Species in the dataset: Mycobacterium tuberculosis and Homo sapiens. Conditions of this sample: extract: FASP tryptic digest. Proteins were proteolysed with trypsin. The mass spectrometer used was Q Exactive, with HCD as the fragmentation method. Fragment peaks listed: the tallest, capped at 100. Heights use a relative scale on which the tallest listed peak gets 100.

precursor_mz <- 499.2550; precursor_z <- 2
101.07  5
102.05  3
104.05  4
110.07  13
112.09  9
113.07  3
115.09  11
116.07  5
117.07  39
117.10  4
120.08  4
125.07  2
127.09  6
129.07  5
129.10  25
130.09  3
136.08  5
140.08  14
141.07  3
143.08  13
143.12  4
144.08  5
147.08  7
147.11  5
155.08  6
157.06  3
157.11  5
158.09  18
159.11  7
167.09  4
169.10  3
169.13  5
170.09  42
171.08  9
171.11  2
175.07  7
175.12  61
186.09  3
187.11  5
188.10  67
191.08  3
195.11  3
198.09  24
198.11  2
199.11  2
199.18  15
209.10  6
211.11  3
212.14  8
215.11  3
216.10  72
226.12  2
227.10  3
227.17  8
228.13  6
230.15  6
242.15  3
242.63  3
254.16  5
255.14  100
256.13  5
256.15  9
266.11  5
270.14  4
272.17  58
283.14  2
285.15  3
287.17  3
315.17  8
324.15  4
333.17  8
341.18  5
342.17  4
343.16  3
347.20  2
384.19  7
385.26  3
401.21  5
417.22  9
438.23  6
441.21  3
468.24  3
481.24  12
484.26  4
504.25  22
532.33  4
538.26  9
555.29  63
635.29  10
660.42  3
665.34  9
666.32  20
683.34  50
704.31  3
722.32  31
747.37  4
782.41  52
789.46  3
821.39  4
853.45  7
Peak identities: y1 = 175.12, y3 = 401.21, y5 = 555.29, y6 = 683.34, y7 = 782.41, y8 = 853.45, b2 = 216.10, b3 = 315.17, y1-H2O = 157.11, y1-NH3 = 158.09, y3-NH3 = 384.19, y4-NH3 = 481.24, y5-NH3 = 538.26, y6-H2O = 665.34, y6-NH3 = 666.32, y6-H2O++ = 333.17, b2-H2O = 198.09, a1 = 117.07, a2 = 188.10, a3 = 287.17, internal GP-CO = 127.09, internal AV-CO = 143.12, internal GP = 155.08, internal AV = 171.11, internal QG = 186.09, internal PP = 195.11, internal PE-CO = 199.11, internal PE = 227.10, internal VQ = 228.13, internal QGP = 283.14, internal VQG = 285.15, internal PPE = 324.15, Q immonium = 101.07, E immonium = 102.05, R-NH3 immonium = 112.09
Best hit: (cam)-SAVQGPPER
Reliability: 0.85
Alternative assignments: anything else, 0.15
Mass error: -3.4 ppm; Explained intensity: 51%; Neutral mass: 996.495 Da; Stretches of unproven order: G5-P6, P7-E8